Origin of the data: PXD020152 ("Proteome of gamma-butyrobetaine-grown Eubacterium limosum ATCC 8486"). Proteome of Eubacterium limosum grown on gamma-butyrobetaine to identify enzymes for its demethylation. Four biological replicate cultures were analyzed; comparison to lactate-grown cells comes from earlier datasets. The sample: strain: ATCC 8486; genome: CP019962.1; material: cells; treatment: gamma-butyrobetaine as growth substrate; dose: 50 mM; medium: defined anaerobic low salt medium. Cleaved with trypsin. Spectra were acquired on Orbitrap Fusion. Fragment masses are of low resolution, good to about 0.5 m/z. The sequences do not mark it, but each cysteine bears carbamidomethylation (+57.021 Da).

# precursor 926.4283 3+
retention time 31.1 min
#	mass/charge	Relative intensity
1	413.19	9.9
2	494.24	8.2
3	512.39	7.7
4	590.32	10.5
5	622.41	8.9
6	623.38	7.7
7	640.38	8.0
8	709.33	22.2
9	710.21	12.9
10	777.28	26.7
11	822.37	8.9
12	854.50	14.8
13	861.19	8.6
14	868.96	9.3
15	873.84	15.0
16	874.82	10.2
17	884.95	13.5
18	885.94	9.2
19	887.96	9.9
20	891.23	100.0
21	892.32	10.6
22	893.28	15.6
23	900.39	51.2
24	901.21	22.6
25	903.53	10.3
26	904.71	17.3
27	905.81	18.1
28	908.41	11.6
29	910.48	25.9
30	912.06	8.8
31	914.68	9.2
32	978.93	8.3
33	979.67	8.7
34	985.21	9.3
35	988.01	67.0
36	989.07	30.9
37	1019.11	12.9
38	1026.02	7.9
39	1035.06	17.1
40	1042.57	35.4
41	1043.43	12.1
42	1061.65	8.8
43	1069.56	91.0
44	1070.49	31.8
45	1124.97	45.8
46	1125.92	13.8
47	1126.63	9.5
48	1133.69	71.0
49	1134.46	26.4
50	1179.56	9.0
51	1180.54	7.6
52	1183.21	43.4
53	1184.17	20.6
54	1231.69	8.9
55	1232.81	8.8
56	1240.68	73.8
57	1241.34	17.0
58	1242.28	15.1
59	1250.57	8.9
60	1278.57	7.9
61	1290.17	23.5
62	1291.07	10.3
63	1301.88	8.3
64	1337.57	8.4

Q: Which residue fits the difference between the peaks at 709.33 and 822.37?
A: A residue mass of 113.08, that of leucine or isoleucine (L/I), matches the observed gap of 113.04.

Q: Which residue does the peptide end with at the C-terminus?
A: Arginine (R).

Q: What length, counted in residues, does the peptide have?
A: Peptide length = 25 residues.

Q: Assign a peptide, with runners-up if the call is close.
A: TPVDVQYMYQNTSAHGYIGGSAFDR - 99%

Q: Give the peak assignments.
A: [(413.19, "b(4)"), (494.24, "b(5)-H2O"), (512.39, "b(5)"), (590.32, "y(11) 2+"), (622.41, "b(6)-H2O"), (640.38, "b(6)"), (709.33, "y(7)"), (710.21, "y(7) isotope"), (777.28, "y(15) 2+"), (822.37, "y(8)"), (887.96, "b(16)-H2O 2+"), (978.93, "b(17) 2+ or y(18)-H2O 2+"), (988.01, "y(18) 2+"), (1026.02, "b(18)-H2O 2+"), (1035.06, "b(18) 2+"), (1042.57, "y(10)"), (1043.43, "y(10) isotope"), (1069.56, "y(19) 2+"), (1126.63, "b(21)-H2O 2+"), (1133.69, "y(20) 2+"), (1179.56, "y(11)"), (1180.54, "y(11) isotope"), (1183.21, "y(21) 2+"), (1240.68, "y(22) 2+"), (1250.57, "y(12)"), (1290.17, "y(23) 2+"), (1337.57, "y(13)")]

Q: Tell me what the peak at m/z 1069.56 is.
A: Ion: y(19) 2+. m/z: 1069.56. Corresponds to the last 19 residues (YMYQNTSAHGYIGGSAFDR), charge 2+.

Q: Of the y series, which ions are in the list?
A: y7, y8, y10, y11, y12, y13, y15, y18, y19, y20, y21, y22 and y23.

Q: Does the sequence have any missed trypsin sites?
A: No missed sites.

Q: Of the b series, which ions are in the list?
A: b4, b5, b6 and b18.